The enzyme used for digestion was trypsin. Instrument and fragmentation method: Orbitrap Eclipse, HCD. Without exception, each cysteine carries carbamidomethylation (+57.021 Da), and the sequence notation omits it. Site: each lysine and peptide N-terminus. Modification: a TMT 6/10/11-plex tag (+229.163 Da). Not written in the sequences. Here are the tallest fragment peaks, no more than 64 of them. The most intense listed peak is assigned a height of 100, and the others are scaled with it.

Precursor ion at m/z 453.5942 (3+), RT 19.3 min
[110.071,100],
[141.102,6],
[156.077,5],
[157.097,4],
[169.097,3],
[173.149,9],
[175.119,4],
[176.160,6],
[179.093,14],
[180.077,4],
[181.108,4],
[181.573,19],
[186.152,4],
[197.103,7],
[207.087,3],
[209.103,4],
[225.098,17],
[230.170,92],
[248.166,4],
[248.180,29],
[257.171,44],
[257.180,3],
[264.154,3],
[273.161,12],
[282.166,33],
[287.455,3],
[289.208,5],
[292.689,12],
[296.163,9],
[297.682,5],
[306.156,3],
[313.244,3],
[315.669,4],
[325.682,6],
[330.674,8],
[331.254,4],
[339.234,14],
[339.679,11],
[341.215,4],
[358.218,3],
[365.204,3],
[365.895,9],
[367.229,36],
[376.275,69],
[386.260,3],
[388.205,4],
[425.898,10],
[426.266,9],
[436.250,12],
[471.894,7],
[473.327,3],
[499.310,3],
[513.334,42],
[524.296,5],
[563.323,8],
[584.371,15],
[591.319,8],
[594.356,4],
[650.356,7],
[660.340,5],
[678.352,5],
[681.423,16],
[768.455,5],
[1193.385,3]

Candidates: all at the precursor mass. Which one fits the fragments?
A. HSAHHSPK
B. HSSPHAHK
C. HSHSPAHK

Answer: C, HSHSPAHK.

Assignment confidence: confident
Marked peaks:
H immonium: 110.071
cleaved tag: 230.170
y1: 376.275
y2++: 257.171
y2: 513.334
b1: 367.229
int(SH): 225.098
y4: 681.423
y3: 584.371
a1: 339.234
y3++: 292.689
b2-H2O: 436.250
b4++: 339.679
a2: 426.266
b3++: 296.163
a3: 563.323
b4-H2O++: 330.674
b3: 591.319
int(SH-CO): 197.103
a4: 650.356
int(PA-CO): 141.102
b4-H2O: 660.340
b4: 678.352
y5: 768.455
int(AH): 209.103
y4++: 341.215
int(AH-CO): 181.108
b5++: 388.205
int(SH-H2O): 207.087
int(PAH): 306.156
int(PA): 169.097